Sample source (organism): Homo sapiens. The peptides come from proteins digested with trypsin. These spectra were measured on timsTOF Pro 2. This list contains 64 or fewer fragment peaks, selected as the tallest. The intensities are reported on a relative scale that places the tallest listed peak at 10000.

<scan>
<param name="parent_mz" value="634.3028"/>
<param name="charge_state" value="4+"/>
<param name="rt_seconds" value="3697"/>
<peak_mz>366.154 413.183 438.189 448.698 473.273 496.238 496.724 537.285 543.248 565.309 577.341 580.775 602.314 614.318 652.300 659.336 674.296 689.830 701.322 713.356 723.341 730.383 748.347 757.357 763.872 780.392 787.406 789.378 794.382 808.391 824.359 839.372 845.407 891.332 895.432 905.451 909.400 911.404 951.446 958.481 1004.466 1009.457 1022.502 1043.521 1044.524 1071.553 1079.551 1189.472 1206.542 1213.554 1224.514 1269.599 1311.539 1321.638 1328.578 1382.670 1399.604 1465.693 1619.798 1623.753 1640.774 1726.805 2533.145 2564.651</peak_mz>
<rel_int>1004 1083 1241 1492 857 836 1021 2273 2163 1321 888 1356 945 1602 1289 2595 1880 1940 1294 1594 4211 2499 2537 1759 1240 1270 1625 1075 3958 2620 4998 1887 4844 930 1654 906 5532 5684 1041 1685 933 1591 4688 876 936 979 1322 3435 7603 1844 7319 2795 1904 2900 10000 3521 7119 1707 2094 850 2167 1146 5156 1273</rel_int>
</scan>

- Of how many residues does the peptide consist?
  24 amino acid residues.

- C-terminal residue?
  Arginine (R)

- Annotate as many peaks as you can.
  y4 = 537.285; y6 = 723.341; y7 = 794.382; y8 = 909.400; y9 = 1022.502; y12 = 1321.638; y13^2+ = 689.830; y16 = 1726.805; b5 = 565.309; b8 = 808.391; b9 = 895.432; b10 = 1009.457; b12 = 1213.554; b13 = 1328.578; b14 = 1399.604; y7-64 = 730.383; y8-64 = 845.407; y9-18 = 1004.466; b10-18^2+ = 496.238; b10-17^2+ = 496.724; b13-17 = 1311.539; b15-17^2+ = 748.347; a8 = 780.392

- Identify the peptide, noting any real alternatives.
  1. HGKELGGESNFGDALLDAGESM[Oxidation]KR (almost certain, 99%)

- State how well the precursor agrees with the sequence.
  Against the calculated m/z of 634.3040, the error is -1.8 ppm.